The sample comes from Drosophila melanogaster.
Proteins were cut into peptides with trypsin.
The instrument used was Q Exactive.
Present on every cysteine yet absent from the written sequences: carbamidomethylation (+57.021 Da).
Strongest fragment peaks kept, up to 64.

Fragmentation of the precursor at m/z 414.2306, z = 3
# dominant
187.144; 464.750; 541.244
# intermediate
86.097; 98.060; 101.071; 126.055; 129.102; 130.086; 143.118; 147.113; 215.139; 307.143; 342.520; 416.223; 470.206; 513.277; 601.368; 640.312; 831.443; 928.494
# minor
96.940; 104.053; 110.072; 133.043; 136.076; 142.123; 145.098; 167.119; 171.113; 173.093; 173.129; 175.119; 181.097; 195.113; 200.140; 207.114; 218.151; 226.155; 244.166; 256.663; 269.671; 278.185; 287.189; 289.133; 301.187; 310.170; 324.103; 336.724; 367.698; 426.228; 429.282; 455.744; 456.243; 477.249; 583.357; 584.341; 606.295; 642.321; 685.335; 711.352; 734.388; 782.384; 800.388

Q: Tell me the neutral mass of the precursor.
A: The neutral mass is 1239.670 Da, from (m/z − 1.00728) × 3.

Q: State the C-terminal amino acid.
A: K, lysine.

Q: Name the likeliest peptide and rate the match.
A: {"KKTATAVAYCK": "99%"}

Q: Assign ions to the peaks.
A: 129.102: b2^2 | 130.086: y1-NH3 | 133.043: Imm-C(cam) | 136.076: Imm-Y | 147.113: y1 | 171.113: b3-NH3^2 | 256.663: b5-H2O^2 | 289.133: y2-H2O | 301.187: b6^2 | 307.143: y2 | 429.282: b4 | 470.206: y3 | 541.244: y4 | 583.357: b6-H2O | 584.341: b6-NH3 | 601.368: b6 | 640.312: y5 | 711.352: y6

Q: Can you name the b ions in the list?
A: b2, b4 and b6.